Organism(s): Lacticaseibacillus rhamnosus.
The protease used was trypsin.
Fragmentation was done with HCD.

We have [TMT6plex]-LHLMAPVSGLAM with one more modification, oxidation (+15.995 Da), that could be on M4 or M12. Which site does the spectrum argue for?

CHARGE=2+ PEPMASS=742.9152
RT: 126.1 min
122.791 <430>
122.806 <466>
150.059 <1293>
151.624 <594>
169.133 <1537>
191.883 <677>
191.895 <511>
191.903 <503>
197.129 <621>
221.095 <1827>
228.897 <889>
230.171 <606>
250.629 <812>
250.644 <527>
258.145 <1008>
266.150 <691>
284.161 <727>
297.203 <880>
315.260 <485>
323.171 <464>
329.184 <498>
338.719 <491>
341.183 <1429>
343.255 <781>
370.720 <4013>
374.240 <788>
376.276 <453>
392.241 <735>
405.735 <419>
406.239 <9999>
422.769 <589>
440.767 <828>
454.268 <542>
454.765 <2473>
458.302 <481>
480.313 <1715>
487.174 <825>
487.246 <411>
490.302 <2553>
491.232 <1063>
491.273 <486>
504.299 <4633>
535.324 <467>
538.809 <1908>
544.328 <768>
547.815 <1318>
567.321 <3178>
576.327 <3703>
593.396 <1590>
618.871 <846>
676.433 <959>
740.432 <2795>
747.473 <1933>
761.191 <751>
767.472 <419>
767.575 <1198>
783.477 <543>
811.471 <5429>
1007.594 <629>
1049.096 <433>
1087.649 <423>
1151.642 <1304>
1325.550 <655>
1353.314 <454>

When tested against b7^2+ at 504.299, b9^2+ at 576.327 and b5 at 811.471, the placement at M4 holds and the placement at M12 does not. With the modification at M4, the peptide reads [TMT6plex]-LHLM[Oxidation]APVSGLAM.

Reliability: 99%
Peak annotations: 150.06 y1; 169.13 internal PV-CO; 197.13 internal PV; 221.10 y2; 230.17 tag ion; 258.15 internal SGL; 266.15 internal PVS-H2O; 284.16 internal PVS; 315.26 a1; 329.18 internal SGLA; 341.18 internal PVSG; 343.26 b1; 454.27 internal PVSGL; 454.77 b6^2+; 480.31 b2; 504.30 b7^2+; 538.81 b8-H2O^2+; 547.82 b8^2+; 567.32 b9-H2O^2+; 576.33 b9^2+; 593.40 b3; 676.43 b4-CH4SO; 740.43 b4; 747.47 b5-CH4SO; 783.48 a5; 811.47 b5; 1007.59 b7; 1087.65 b9-CH4SO; 1151.64 b9